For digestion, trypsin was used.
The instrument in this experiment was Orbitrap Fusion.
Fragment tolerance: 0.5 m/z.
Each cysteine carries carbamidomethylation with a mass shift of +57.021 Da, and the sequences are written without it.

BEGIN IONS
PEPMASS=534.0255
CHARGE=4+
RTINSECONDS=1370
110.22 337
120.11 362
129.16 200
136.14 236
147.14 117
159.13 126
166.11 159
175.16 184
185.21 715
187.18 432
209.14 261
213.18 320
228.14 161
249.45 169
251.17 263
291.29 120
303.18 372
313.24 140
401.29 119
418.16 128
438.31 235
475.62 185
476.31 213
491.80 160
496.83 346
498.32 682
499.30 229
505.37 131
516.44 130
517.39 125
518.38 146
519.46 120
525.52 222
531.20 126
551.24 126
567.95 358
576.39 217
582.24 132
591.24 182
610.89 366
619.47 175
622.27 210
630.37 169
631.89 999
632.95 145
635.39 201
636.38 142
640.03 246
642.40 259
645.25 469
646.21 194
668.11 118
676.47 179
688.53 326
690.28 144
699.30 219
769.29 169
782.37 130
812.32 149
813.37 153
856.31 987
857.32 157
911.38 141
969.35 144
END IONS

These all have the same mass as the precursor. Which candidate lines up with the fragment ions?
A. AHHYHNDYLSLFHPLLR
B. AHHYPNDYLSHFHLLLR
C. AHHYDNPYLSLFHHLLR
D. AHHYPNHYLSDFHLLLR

The answer is AHHYHNDYLSLFHPLLR, option A. How many b and y ions match? 17 for A, 10 for B, 9 for C and 9 for D.

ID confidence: 99%
Labelled peaks:
110.22 → immonium H
120.11 → immonium F
136.14 → immonium Y
175.16 → y1
209.14 → b2
401.29 → y3
438.31 → b7++
491.80 → y8++
496.83 → y12+++
498.32 → y4
499.30 → y4 13C
576.39 → b9++
610.89 → b10-H2O++
635.39 → y5
676.47 → b11++
782.37 → y6
813.37 → y13++